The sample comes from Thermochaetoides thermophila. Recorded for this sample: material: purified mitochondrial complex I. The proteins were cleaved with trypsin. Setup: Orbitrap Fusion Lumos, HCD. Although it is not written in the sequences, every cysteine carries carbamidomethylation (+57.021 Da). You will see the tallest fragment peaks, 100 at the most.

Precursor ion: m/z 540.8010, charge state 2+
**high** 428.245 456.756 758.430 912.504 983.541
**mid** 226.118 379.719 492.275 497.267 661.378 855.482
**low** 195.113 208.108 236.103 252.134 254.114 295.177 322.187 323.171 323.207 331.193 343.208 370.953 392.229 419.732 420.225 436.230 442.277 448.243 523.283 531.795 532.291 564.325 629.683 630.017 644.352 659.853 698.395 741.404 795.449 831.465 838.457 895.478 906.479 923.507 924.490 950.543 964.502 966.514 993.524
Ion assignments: int. PP at 195.113 | b3-H2O at 208.108 | b3 at 226.118 | int. GPP at 252.134 | a4 at 295.177 | y2 at 322.187 | b4 at 323.171 | int. PPK at 323.207 | y5²⁺ at 331.193 | y6²⁺ at 379.719 | a5 at 392.229 | y7-NH3²⁺ at 419.732 | b5 at 420.225 | y7²⁺ at 428.245 | y3 at 436.230 | y8-NH3²⁺ at 448.243 | y8²⁺ at 456.756 | y9²⁺ at 492.275 | precursor-H2O²⁺ at 531.795 | precursor-NH3²⁺ at 532.291 | y4 at 564.325 | y5-NH3 at 644.352 | y5 at 661.378 | b8-H2O at 741.404 | y6 at 758.430 | y7-NH3 at 838.457 | y7 at 855.482 | y8-NH3 at 895.478 | b9 at 906.479 | y8 at 912.504 | y9-NH3 at 966.514 | y9 at 983.541
Call: PAGPPPKNFR
ID confidence: 99%
Modifications: none
Calculated mass: 1079.5876 Da
Matched intensity: 91%
Species: Chaetomium thermophilum
Measured neutral mass: 1079.587 Da